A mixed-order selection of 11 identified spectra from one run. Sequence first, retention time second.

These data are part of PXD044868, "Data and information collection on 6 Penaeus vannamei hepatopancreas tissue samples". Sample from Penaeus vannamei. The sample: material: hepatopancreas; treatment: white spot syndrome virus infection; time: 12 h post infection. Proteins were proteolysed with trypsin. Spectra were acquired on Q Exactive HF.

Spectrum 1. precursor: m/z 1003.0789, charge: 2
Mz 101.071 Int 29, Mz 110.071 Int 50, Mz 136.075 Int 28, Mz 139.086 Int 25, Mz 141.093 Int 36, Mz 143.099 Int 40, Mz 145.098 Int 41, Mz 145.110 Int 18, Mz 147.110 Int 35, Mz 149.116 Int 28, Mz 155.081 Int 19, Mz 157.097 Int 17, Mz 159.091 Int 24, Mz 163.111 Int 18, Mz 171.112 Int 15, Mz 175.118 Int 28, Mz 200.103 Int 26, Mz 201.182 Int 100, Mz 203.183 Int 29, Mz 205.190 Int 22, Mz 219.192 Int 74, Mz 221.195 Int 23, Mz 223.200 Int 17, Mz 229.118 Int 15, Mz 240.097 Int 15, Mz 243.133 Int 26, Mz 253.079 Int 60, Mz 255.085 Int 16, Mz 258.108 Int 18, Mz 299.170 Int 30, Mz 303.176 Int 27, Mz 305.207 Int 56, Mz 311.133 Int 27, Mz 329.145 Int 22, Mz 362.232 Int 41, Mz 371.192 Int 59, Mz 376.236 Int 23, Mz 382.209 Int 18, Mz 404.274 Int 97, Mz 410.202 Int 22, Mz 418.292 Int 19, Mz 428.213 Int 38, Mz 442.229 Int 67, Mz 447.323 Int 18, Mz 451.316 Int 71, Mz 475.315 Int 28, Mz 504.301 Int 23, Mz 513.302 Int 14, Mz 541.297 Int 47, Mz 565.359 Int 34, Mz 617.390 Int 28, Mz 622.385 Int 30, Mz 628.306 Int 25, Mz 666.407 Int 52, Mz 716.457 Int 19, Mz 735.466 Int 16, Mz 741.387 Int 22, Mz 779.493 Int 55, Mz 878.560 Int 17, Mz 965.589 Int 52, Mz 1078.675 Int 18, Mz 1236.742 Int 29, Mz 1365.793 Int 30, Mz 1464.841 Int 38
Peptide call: IEQAVVEGTISVLTNK(itraq8) (prob. 99%)
Matched peaks:
101.071 → imm(Q)
243.133 → b2
299.170 → int. QAV
311.133 → int. EQA-H2O
329.145 → int. EQA
371.192 → b3
428.213 → int. EQAV
442.229 → b4
451.316 → y1
513.302 → a5
541.297 → b5
565.359 → y2
666.407 → y3
779.493 → y4
878.560 → y5
965.589 → y6
1078.675 → y7
1236.742 → y9
1365.793 → y10
1464.841 → y11
RT: 49.7 min

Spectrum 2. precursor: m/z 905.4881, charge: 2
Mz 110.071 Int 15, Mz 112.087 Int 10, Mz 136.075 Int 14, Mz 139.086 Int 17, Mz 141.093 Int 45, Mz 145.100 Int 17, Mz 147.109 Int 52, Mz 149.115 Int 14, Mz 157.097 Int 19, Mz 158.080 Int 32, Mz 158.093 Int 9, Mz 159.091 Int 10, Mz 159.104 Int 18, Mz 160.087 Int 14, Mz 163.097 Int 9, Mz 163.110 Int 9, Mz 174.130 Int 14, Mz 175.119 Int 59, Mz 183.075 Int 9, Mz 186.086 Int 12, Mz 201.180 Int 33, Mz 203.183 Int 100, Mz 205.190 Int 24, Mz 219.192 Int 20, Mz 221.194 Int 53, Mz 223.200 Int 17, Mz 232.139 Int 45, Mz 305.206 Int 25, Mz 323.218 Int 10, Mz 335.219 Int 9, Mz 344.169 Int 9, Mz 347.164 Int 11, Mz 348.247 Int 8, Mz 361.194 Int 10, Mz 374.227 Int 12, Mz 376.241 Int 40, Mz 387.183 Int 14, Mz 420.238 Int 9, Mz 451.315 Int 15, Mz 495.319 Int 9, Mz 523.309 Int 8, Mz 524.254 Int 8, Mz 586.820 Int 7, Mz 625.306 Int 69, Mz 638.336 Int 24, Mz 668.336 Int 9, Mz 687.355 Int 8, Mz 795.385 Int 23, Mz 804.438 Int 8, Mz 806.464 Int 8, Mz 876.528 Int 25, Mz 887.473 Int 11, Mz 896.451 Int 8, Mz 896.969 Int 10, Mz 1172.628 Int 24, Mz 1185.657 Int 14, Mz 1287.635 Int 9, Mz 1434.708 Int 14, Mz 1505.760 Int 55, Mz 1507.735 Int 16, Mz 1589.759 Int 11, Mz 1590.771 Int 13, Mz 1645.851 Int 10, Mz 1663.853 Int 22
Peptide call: (itraq8)-AFDK(itraq8)DTYWR (prob. 99%)
Matched peaks:
112.087 → imm(R-NH3)
136.075 → imm(Y)
158.093 → y1-NH3
159.091 → imm(W)
175.119 → y1
344.169 → y2-NH3
348.247 → a1
361.194 → y2
376.241 → b1
495.319 → a2
523.309 → b2
524.254 → y3
586.820 → y6++
625.306 → y4
638.336 → b3
896.969 → precursor-NH3++
1172.628 → y6
1185.657 → b5
1287.635 → y7
1434.708 → y8
RT: 36.9 min

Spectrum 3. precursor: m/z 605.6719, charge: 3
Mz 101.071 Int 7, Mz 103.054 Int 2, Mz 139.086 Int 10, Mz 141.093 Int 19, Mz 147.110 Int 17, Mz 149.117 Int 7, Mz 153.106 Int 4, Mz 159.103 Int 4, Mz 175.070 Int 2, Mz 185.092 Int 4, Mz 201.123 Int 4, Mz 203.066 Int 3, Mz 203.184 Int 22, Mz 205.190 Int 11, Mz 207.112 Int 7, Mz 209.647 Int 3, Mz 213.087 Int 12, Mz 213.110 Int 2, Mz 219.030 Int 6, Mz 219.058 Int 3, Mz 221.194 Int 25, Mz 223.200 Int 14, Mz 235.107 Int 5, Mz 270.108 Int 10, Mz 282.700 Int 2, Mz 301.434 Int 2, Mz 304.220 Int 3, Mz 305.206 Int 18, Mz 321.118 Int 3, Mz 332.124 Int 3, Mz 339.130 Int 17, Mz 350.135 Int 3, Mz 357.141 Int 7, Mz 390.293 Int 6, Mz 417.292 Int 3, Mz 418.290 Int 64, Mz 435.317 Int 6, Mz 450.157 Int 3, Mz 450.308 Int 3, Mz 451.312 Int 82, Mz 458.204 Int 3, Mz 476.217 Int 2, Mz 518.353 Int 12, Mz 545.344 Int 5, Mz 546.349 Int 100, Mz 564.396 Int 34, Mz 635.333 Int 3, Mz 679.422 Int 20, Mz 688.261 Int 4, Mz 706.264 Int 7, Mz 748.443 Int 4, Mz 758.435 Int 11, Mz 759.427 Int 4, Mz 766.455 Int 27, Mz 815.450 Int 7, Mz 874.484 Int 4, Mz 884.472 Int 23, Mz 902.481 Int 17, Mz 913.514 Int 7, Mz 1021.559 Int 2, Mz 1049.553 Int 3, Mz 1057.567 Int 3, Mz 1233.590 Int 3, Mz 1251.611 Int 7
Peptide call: (itraq8)-LQPDGSFSDLK(itraq8) (prob. 99%)
Matched peaks:
101.071 → imm(Q)
175.070 → int. SD-CO
185.092 → int. PD-CO
203.066 → int. SD
207.112 → int. SF-CO
213.087 → int. PD
235.107 → int. SF
270.108 → int. PDG
282.700 → y2++
390.293 → a1
418.290 → b1
451.312 → y1
518.353 → a2
546.349 → b2
564.396 → y2
635.333 → y9++
679.422 → y3
748.443 → y4-H2O
758.435 → b4
766.455 → y4
815.450 → b5
874.484 → a6
884.472 → b6-H2O
902.481 → b6
913.514 → y5
1049.553 → b7
1057.567 → y7
1233.590 → b9-H2O
1251.611 → b9
RT: 38.9 min

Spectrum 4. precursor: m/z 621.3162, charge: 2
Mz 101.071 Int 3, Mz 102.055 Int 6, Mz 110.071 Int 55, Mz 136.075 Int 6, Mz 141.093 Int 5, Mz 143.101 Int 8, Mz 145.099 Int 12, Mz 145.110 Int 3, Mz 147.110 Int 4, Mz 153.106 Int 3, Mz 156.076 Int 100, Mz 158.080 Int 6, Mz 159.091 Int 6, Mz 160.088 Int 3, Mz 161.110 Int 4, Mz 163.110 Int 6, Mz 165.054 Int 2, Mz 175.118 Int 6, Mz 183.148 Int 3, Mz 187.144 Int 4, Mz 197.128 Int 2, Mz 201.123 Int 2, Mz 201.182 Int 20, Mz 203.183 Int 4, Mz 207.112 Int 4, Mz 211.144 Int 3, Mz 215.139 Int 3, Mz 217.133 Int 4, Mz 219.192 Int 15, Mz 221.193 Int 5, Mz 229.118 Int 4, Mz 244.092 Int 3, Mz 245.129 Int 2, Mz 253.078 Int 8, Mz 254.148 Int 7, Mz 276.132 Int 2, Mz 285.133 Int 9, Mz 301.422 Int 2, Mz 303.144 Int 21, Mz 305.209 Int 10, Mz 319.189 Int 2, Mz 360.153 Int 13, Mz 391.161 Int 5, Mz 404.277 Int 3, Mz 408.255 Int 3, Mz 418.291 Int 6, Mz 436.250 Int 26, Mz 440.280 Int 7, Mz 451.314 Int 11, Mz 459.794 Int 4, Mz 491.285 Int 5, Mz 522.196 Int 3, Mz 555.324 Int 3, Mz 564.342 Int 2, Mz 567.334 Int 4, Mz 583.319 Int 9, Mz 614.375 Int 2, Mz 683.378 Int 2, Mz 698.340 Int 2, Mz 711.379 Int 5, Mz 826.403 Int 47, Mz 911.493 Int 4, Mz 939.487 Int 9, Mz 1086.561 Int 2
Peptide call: (itraq8)-MFQDIFH (prob. 98%)
Matched peaks:
101.071 → imm(Q)
110.071 → imm(H)
156.076 → y1
201.123 → int. DI-CO
229.118 → int. DI
244.092 → int. QD
276.132 → int. FQ
285.133 → y2-H2O
303.144 → y2
305.209 → whole tag
391.161 → int. FQD
408.255 → a1
436.250 → b1
555.324 → a2
583.319 → b2
683.378 → a3
711.379 → b3
826.403 → b4
911.493 → a5
939.487 → b5
1086.561 → b6
RT: 53.5 min

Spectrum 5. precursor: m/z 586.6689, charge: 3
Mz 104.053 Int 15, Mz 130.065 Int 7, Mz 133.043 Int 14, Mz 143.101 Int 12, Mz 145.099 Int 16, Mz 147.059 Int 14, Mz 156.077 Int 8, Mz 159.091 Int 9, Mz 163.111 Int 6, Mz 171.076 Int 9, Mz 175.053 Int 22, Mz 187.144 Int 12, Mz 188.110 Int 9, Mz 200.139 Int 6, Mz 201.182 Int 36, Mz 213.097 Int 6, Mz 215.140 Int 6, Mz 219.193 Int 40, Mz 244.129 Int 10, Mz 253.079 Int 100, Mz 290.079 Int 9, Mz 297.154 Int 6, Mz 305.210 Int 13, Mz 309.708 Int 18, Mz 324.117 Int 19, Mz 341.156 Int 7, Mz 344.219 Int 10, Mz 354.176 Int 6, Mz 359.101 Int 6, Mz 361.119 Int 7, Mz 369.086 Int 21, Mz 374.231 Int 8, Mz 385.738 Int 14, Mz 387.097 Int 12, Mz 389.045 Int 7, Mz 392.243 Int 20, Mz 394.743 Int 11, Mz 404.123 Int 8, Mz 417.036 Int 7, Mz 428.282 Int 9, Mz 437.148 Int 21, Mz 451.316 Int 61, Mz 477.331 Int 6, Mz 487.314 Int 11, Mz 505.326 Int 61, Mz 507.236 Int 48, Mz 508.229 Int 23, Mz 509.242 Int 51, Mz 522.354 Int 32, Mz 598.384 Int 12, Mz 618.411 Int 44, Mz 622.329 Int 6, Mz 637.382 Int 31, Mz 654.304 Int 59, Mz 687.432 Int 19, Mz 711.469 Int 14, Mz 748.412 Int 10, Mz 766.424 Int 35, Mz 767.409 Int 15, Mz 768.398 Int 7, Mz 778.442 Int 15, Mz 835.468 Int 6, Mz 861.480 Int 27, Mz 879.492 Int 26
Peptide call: (itraq8)-SILC(cam)TIEDAK(itraq8) (prob. 99%)
Matched peaks:
133.043 → imm(C(cam))
305.210 → whole tag
392.243 → b1
451.316 → y1
477.331 → a2
487.314 → b2-H2O
505.326 → b2
522.354 → y2
618.411 → b3
637.382 → y3
748.412 → y4-H2O
766.424 → y4
778.442 → b4
861.480 → b5-H2O
879.492 → b5
RT: 47.3 min

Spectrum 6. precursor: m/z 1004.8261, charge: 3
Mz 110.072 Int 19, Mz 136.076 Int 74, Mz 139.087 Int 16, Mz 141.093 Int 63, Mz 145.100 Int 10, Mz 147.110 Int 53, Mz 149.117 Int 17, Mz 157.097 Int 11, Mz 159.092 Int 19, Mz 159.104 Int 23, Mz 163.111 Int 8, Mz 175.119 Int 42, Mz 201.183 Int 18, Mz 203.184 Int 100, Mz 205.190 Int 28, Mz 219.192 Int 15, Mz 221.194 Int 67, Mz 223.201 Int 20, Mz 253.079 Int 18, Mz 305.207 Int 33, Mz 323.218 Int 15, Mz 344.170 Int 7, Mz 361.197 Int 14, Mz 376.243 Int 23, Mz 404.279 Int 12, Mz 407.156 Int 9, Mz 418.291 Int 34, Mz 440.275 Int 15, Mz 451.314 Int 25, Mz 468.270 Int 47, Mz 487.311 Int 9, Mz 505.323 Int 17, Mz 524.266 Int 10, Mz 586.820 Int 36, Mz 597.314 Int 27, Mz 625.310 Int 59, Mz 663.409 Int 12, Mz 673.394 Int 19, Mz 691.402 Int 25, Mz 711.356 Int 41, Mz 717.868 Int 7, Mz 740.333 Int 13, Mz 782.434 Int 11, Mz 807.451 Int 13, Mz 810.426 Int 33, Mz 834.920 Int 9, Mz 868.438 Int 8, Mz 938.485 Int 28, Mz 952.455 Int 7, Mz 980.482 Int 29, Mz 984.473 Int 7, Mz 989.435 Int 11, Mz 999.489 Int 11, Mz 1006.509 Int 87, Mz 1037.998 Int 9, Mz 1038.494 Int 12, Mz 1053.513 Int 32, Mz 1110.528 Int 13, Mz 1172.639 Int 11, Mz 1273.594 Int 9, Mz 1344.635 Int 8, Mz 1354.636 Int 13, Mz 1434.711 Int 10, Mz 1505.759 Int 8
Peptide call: (itraq8)-YENVQDGYAYAFDK(itraq8)DTYWR (prob. 99%)
Matched peaks:
136.076 → imm(Y)
159.092 → imm(W)
175.119 → y1
344.170 → y2-NH3
361.197 → y2
407.156 → int. DGYA
440.275 → a1
468.270 → b1
524.266 → y3
586.820 → y6++
597.314 → b2
625.310 → y4
711.356 → b3
717.868 → y8++
740.333 → y5
782.434 → a4
810.426 → b4
834.920 → y10++
938.485 → b5
980.482 → y13++
1037.998 → y14++
1038.494 → y14++ isotope
1053.513 → b6
1110.528 → b7
1172.639 → y6
1273.594 → b8
1344.635 → b9
1434.711 → y8
1505.759 → y9
RT: 45.8 min

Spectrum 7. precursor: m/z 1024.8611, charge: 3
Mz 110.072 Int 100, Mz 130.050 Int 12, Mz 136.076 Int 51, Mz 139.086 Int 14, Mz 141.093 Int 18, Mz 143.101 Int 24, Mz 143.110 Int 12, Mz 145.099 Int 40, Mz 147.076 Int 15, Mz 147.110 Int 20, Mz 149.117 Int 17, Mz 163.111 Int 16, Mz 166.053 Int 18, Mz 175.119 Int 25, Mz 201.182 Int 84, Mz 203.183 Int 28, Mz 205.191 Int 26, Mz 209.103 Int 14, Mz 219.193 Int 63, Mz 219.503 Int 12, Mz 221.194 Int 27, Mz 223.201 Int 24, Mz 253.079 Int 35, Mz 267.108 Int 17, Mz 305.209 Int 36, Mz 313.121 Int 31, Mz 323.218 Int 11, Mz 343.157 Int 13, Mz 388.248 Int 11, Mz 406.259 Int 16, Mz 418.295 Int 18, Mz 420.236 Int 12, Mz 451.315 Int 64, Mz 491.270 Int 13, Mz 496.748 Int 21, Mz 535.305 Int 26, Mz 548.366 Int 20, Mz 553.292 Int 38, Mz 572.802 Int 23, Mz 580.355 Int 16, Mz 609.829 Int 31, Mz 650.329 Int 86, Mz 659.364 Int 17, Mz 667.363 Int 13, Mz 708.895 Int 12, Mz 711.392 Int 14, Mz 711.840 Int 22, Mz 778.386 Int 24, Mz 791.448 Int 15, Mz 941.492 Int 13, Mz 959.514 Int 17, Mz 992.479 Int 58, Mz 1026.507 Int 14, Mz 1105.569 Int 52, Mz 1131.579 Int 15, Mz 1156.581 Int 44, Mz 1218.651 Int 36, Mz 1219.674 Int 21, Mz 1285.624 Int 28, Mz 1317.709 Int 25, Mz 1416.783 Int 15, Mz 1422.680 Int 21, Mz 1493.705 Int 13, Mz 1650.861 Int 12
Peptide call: (itraq8)-TEN(deam)QVDLLVVYAHEGGTTEMEK(itraq8) (prob. 99%)
Matched peaks:
110.072 → imm(H)
136.076 → imm(Y)
209.103 → int. AH
267.108 → int. HE
305.209 → whole tag
343.157 → int. N(deam)QV
406.259 → b1
451.315 → y1
535.305 → b2
580.355 → y2
650.329 → b3
711.392 → y3
711.840 → y10++
778.386 → b4
941.492 → y5
992.479 → b6
1105.569 → b7
1156.581 → y8
1218.651 → b8
1285.624 → y9
1317.709 → b9
1416.783 → b10
1422.680 → y10
1493.705 → y11
1650.861 → b12
RT: 46.8 min

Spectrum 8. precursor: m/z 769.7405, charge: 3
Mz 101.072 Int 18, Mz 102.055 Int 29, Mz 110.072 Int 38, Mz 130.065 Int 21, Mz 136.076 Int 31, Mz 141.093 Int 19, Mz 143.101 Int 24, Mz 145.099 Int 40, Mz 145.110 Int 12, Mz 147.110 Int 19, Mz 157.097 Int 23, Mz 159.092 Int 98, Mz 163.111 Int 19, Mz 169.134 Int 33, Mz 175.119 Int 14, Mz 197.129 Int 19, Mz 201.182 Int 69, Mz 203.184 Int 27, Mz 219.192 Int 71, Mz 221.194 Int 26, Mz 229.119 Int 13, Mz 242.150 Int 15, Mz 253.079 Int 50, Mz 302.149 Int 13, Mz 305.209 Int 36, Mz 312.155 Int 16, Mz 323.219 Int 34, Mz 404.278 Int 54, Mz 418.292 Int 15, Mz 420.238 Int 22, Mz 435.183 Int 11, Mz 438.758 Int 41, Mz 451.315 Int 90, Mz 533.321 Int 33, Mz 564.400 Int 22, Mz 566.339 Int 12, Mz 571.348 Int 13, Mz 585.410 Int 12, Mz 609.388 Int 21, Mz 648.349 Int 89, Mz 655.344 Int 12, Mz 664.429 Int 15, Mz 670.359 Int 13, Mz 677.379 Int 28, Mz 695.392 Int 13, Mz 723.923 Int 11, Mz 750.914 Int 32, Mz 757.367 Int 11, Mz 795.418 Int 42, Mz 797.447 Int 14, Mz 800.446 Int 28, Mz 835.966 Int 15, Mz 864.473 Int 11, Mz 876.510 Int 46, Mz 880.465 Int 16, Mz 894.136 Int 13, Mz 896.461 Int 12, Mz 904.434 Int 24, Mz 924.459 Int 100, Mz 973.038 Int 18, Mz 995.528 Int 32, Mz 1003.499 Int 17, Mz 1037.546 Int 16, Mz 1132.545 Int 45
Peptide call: (itraq8)-N(deam)SSYFVEWIPN(deam)NVK(itraq8) (prob. 98%)
Matched peaks:
102.055 → imm(E)
136.076 → imm(Y)
159.092 → imm(W)
420.238 → b1
438.758 → y5++
451.315 → y1
664.429 → y3
757.367 → b4
876.510 → y5
904.434 → b5
1003.499 → b6
1132.545 → b7
RT: 53.0 min

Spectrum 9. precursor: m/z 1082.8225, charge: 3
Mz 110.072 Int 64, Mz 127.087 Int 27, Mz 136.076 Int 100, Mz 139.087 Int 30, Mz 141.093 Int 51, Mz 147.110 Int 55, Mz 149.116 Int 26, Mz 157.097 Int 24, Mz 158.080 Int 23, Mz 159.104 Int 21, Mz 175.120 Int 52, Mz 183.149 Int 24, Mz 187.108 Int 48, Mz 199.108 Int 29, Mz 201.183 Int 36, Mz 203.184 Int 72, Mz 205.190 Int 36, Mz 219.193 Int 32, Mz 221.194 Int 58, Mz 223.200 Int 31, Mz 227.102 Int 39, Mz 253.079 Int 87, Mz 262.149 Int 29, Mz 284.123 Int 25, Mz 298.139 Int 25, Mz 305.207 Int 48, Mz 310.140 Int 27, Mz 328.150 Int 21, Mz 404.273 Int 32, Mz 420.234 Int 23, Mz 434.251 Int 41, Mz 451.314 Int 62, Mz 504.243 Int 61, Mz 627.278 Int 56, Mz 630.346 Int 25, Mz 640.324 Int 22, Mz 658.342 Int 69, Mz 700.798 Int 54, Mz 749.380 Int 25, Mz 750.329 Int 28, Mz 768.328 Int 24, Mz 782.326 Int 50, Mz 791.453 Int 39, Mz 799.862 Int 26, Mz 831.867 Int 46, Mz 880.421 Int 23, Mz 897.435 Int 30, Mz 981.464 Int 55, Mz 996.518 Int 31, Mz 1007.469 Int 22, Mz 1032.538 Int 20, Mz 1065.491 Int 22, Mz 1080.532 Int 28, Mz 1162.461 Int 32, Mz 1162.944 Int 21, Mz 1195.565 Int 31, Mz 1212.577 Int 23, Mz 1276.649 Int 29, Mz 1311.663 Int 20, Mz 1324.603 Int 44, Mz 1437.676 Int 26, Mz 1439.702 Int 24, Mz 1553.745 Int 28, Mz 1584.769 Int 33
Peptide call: (itraq8)-ESHPHDMN(deam)M(ox)YVFIEDVTMTSGIESR (prob. 95%)
Matched peaks:
110.072 → imm(H)
136.076 → imm(Y)
175.120 → y1
262.149 → y2
434.251 → b1
504.243 → b6++
627.278 → b8++
630.346 → a3
640.324 → b3-H2O
658.342 → b3
700.798 → b9++
749.380 → y7
782.326 → b10++
831.867 → b11++
880.421 → y8
981.464 → y9
1007.469 → b6
1080.532 → y10
1195.565 → y11
1324.603 → y12
1437.676 → y13
1584.769 → y14
RT: 50.3 min

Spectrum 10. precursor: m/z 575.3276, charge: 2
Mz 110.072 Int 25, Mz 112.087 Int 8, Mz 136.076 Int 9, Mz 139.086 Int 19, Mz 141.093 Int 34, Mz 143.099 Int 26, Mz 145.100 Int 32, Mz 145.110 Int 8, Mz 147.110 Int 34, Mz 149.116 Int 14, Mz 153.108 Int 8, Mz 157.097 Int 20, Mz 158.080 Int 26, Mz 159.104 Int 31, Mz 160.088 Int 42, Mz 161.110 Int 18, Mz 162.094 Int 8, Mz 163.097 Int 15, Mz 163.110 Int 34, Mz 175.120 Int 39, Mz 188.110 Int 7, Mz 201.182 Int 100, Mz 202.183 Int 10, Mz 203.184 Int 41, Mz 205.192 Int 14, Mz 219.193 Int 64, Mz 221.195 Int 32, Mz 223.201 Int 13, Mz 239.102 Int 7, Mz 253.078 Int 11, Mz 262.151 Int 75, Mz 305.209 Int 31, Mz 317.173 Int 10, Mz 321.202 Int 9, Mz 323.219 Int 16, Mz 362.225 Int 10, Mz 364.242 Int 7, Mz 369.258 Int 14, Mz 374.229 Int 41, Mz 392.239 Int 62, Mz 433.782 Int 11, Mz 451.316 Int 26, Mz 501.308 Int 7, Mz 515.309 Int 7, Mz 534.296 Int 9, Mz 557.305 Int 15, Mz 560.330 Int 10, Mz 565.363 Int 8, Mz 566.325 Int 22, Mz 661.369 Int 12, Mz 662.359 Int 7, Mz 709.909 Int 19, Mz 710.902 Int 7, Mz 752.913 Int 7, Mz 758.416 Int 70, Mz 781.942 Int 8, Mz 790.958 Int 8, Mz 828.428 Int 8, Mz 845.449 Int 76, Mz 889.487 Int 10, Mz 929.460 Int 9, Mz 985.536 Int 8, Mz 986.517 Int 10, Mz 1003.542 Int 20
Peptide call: (itraq8)-SPATLNSR (prob. 98%)
Matched peaks:
112.087 → imm(R-NH3)
175.120 → y1
262.151 → y2
392.239 → b1
560.330 → b3
566.325 → precursor-H2O++
661.369 → y6
758.416 → y7
RT: 19.8 min

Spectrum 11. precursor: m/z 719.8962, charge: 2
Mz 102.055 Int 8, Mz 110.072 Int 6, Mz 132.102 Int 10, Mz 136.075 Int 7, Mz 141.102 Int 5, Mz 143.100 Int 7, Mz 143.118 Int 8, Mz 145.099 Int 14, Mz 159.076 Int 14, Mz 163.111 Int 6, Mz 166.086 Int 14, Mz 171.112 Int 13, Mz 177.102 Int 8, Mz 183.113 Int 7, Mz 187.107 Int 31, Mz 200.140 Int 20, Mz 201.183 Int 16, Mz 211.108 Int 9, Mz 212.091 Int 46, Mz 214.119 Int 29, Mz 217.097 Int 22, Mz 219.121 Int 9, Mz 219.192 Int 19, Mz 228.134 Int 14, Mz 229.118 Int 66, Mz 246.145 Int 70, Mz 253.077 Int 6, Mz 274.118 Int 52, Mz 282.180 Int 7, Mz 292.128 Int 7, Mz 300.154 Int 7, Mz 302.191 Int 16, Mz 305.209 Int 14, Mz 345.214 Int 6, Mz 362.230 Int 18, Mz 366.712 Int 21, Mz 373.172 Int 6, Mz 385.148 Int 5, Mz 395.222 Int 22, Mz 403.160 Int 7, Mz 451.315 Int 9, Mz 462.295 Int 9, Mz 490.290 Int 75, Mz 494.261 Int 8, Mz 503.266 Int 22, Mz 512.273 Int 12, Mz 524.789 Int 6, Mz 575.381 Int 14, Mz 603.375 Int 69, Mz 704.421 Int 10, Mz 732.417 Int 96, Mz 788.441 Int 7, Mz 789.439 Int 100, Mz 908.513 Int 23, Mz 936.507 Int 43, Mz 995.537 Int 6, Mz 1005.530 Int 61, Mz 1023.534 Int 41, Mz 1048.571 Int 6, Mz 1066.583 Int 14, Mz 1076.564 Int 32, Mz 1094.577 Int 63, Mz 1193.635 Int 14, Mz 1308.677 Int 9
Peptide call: (itraq8)-GQLEGFSAVNL (prob. 99%)
Matched peaks:
102.055 → imm(E)
132.102 → y1
143.118 → int. AV-CO
159.076 → int. SA
171.112 → int. AV
214.119 → int. VN
228.134 → y2-H2O
229.118 → y2-NH3
246.145 → y2
274.118 → int. GFS-H2O
292.128 → int. GFS
300.154 → int. LEG
345.214 → y3
362.230 → b1
462.295 → a2
490.290 → b2
575.381 → a3
603.375 → b3
704.421 → a4
732.417 → b4
789.439 → b5
908.513 → a6
936.507 → b6
995.537 → a7
1005.530 → b7-H2O
1023.534 → b7
1066.583 → a8
1076.564 → b8-H2O
1094.577 → b8
1193.635 → b9
RT: 50.7 min